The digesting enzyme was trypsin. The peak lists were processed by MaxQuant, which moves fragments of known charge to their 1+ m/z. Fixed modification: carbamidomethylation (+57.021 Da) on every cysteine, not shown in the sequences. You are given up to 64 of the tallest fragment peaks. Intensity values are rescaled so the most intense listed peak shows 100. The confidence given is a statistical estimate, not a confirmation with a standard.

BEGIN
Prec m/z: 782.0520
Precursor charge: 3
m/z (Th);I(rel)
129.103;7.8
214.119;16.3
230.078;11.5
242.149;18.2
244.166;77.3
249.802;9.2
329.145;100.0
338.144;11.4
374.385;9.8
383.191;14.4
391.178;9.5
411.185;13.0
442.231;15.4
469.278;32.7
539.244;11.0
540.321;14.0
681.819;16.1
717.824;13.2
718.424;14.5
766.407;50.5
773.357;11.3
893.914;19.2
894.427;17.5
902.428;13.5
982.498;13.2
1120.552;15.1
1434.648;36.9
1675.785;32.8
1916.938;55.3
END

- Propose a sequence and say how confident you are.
  VNDVLQIQGEEHSEPEAPQPK (very high, 99%)

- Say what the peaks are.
  244.166 y2 | 469.278 y4 | 540.321 y5 | 766.407 y7 | 1434.648 y13 | 717.824 y13++ | 902.428 y16++ | 1916.938 y17 | 214.119 b2 | 329.145 b3 | 1675.785 b15 | 129.103 y1-H2O | 411.185 b4-NH3 | 893.914 b16-H2O++ | 230.078 int ND | 242.149 int LQ | 442.231 int NDVL

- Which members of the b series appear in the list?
  b2, b3 and b15.

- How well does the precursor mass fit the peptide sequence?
  A theoretical m/z of 782.0520 puts the error at 0.0 ppm.

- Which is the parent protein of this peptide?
  Uncharacterized protein LOC113508667 (LOC113508667, A0A7E5X2W0, Trichoplusia ni), residues 351 to 371.

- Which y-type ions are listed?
  y2, y4, y5, y7, y13, y16 and y17.